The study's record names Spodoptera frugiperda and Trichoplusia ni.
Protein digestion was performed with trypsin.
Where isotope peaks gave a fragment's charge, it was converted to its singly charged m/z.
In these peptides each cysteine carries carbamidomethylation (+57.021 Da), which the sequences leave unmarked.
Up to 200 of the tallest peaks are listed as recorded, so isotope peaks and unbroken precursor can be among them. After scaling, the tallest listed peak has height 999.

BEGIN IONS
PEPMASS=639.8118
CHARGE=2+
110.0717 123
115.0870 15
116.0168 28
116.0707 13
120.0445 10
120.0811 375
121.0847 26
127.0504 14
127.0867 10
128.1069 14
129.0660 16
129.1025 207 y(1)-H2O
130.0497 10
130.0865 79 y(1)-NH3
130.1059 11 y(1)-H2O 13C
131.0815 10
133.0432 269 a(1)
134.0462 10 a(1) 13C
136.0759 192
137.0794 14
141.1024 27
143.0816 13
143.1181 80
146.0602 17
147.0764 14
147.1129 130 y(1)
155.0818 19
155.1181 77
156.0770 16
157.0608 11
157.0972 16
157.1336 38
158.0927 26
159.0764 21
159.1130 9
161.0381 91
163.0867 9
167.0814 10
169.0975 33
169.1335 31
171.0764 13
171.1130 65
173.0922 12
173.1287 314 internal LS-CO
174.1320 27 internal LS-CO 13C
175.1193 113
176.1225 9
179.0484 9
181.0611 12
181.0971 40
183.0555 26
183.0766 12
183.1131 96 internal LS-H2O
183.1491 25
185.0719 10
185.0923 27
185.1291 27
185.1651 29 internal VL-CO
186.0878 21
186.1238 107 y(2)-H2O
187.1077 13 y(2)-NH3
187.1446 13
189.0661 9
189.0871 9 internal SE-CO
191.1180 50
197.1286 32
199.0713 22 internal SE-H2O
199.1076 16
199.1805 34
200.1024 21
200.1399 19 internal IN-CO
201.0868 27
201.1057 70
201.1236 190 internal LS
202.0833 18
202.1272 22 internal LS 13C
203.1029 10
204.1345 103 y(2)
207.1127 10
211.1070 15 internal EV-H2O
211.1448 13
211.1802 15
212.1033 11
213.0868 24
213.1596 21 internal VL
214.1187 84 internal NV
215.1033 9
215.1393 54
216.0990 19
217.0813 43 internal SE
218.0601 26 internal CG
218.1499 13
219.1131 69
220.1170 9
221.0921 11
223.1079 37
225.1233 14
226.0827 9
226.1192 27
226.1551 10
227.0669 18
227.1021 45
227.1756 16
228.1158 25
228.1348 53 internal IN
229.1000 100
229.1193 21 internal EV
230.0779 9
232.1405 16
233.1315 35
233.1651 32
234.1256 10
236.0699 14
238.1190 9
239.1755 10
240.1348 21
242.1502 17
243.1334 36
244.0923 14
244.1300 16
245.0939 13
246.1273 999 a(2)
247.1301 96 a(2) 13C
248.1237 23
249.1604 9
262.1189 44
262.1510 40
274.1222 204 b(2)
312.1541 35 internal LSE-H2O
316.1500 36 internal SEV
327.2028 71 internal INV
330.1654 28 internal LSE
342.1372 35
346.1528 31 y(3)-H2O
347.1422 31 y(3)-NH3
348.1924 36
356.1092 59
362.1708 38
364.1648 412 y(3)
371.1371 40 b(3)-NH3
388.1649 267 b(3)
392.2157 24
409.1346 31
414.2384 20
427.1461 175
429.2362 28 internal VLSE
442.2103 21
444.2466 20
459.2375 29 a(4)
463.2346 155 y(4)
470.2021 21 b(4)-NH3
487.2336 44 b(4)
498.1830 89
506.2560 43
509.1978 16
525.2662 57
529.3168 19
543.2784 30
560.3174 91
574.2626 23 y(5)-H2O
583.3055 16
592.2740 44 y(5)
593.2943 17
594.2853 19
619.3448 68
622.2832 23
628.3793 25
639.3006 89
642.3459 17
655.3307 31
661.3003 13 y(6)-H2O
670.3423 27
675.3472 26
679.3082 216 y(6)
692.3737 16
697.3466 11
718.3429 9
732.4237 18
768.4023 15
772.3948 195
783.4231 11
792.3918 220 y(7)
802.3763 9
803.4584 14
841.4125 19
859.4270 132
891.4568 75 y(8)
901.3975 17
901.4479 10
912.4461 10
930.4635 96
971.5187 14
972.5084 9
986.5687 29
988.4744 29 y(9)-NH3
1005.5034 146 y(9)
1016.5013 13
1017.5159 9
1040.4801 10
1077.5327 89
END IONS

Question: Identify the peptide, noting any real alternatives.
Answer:
1. CINVLSEVCGK (99%)

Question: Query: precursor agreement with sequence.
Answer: Using the theoretical m/z of 639.8127, one obtains an error of -1.4 ppm.

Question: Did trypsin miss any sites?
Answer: It has none.